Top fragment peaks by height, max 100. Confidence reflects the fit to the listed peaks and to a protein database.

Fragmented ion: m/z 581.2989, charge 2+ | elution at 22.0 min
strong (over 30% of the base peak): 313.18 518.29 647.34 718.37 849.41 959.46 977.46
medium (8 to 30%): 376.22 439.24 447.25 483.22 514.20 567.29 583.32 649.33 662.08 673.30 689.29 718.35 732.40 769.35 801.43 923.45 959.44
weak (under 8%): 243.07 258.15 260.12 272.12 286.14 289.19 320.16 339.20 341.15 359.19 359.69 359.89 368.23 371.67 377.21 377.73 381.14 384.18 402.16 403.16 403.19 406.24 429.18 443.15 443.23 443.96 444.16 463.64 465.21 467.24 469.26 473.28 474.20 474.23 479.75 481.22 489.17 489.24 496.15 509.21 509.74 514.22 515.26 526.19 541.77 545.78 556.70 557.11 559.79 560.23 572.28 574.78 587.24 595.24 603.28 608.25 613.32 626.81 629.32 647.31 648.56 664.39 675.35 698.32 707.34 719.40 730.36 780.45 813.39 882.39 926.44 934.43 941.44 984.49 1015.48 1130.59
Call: ALQMAEAASAAK
Assignment confidence: very high, 99%
Modified residues: none
Intensity explained: 51%
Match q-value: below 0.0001
Source protein: histidine kinase (CCNA_02587, A0A0H3CAX2)
Order not shown by the fragments: none
Annotated peaks:
y3: 289.19
y4: 376.22
y6: 518.29
y7: 647.34
y8: 718.37
y8²⁺: 359.69
y9: 849.41
y10: 977.46
y10²⁺: 489.24
y11²⁺: 545.78
b3: 313.18
b5: 515.26
b11: 1015.48
y7-H2O: 629.32
y10-H2O: 959.46
b7-NH3: 698.32
b8-NH3: 769.35
b10-H2O: 926.44
internal-AEA: 272.12

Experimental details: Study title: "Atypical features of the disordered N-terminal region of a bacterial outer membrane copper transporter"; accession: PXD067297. Organism(s): Caulobacter vibrioides NA1000. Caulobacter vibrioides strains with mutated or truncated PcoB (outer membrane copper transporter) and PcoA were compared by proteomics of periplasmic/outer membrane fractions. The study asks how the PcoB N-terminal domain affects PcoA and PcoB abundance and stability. Sample details: strain: NA1000; medium: PYE. The digesting enzyme was trypsin. Instrument used: timsTOF Pro.